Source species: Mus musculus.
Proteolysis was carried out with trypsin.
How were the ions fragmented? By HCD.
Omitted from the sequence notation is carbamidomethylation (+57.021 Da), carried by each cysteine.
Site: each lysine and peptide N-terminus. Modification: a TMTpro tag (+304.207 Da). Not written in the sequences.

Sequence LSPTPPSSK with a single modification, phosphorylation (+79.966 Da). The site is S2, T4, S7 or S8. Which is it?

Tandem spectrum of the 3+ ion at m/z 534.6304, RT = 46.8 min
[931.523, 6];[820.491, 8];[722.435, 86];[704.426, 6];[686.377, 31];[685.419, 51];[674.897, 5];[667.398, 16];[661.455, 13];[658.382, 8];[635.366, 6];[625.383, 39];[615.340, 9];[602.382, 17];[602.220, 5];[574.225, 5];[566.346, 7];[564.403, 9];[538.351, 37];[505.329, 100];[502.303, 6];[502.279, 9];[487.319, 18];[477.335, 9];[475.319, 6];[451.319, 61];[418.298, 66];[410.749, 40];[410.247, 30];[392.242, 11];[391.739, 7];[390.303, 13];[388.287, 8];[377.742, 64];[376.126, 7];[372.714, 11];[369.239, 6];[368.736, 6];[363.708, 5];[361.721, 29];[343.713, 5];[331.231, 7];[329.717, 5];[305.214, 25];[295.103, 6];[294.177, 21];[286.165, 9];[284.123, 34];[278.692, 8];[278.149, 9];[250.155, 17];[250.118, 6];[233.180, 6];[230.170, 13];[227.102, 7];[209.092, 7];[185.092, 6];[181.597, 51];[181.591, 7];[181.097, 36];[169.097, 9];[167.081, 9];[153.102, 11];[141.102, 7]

Evidence: b2 at 505.329 and b3 at 602.382. Fits T4. Does not fit S2. y5^2+ at 410.247, y3 at 625.383 and y4 at 722.435 can be matched with the modification on T4, but not with it on S7. ion(s): y2 at 538.351, y3 at 625.383 and y4 at 722.435 | fits: T4 | does not fit: S8. The modification is located at T4, i.e. LSPT(ph)PPSSK.

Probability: 99%
Assigned peaks: 451.319 is y1, 538.351 is y2, 625.383 is y3, 722.435 is y4, 361.721 is y4^2+, 410.247 is y5^2+, 418.298 is b1, 505.329 is b2, 602.382 is b3, 704.426 is y4-H2O, 487.319 is b2-H2O, 685.419 is b4-H3PO4, 390.303 is a1, 477.335 is a2, 167.081 is internal SP-H2O, 185.092 is internal SP, 376.126 is internal PT(ph)P, 305.214 is intact tag